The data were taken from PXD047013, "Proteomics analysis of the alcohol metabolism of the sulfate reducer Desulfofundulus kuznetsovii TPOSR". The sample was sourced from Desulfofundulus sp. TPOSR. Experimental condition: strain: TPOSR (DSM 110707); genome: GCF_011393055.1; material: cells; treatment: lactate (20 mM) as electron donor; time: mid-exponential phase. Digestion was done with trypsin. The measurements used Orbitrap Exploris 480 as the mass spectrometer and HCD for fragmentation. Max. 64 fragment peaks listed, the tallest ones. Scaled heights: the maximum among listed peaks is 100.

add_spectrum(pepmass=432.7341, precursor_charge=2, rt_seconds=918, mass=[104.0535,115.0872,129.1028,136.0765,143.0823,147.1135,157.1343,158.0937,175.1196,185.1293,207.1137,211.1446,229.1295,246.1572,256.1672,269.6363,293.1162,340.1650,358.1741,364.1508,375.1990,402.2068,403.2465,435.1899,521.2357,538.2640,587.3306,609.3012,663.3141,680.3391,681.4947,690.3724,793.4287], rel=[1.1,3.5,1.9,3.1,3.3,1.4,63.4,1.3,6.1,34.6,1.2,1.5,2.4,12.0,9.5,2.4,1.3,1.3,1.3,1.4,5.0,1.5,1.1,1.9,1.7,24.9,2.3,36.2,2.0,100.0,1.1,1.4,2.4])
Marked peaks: 175.12 y1 +R, 246.16 y2 +A, 375.20 y3 +E, 538.26 y4 +Y, 269.64 y4^2, 609.30 y5 +A, 680.34 y6 +A, 793.43 y7 +L, 185.13 b2 +AL, 256.17 b3 +A, 158.09 y1-NH3, 229.13 y2-NH3, 358.17 y3-NH3, 521.24 y4-NH3, 663.31 y6-NH3, 157.13 a2, 115.09 internal AA-CO, 143.08 internal AA, 293.12 internal YE, 364.15 internal AYE, 435.19 internal AAYE, 136.08 Imm-Y
Leading candidate: ALAAYEAR 99%
Modified residues: none; Chemical formula: C38H61N11O12; Theoretical neutral mass: 863.4501 Da; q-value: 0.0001; Residues the ladder does not order: none